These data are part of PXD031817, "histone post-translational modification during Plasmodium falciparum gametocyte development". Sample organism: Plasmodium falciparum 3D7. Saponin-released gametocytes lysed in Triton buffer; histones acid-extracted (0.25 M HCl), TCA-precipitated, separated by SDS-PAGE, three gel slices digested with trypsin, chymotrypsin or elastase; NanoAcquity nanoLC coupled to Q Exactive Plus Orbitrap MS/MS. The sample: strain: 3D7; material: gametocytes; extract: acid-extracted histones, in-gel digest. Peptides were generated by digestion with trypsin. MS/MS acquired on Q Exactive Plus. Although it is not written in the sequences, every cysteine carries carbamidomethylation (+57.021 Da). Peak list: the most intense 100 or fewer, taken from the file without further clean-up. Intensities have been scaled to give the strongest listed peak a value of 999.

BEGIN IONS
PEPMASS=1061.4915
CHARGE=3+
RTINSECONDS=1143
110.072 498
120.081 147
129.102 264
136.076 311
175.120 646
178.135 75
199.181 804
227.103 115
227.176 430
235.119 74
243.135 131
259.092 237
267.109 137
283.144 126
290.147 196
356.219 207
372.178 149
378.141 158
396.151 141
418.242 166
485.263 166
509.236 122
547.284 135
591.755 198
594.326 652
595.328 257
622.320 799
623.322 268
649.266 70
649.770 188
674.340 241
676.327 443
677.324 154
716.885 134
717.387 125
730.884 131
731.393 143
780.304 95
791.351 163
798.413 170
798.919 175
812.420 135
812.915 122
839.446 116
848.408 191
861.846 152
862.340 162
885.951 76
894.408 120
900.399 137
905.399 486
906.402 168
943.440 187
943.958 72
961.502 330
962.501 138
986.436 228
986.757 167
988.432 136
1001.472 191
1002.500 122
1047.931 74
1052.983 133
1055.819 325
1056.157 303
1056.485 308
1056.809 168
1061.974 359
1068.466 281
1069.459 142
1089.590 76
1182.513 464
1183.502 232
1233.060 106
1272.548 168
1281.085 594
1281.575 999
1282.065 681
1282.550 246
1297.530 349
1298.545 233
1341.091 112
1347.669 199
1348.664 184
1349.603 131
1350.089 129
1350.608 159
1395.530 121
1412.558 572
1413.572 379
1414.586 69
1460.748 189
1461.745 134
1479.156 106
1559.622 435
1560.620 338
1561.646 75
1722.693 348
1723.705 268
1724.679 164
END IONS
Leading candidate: IIEEHPELKEEIYFDDNYNDEEKDR
Match confidence: 0.99
Error: +5.1 ppm
Explained intensity: 71%
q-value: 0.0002
From protein: Osmiophilic body protein G377 (PF3D7_1250100, Q8I4T3)
Protein positions: 2289-2313
Annotation:
y1	175.120
y2	290.147
y3	418.242
y4	547.284
y5	676.327
y6	791.351
y7	905.399
y8	1068.466
y9	1182.513
y9^2+	591.755
y10	1297.530
y10^2+	649.266
y11	1412.558
y12	1559.622
y12^2+	780.304
y13	1722.693
y13^2+	861.846
y20^2+	1281.085
y21^2+	1349.603
b2	227.176
b3	356.219
b4	485.263
b5	622.320
b7	848.408
b8	961.502
b9	1089.590
b11	1347.669
b11^2+	674.340
b12	1460.748
b12^2+	730.884
b13^2+	812.420
b14^2+	885.951
y11-17	1395.530
y20-17^2+	1272.548
y21-17^2+	1341.091
a2	199.181
a5	594.326
precursor-17^3+	1055.819
int PE	227.103
int HP	235.119
int IE	243.135
int EE	259.092
int EH	267.109
int IEE	372.178
int EEH-18	378.141
int EEH	396.151
int IEEH	509.236
imm H	110.072
imm F	120.081
imm Y	136.076
a5 isotope	595.328
b5 isotope	623.322
y5 isotope	677.324
b12^2+ isotope	731.393
b13^2+ isotope	812.915
y13^2+ isotope	862.340
y7 isotope	906.402
b8 isotope	962.501
precursor-17^3+ isotope	1056.157
precursor-17^3+ 2nd isotope	1056.485
b11 isotope	1348.664
y11 isotope	1413.572
y11 2nd isotope	1414.586
b12 isotope	1461.745
y12 isotope	1560.620
y13 isotope	1723.705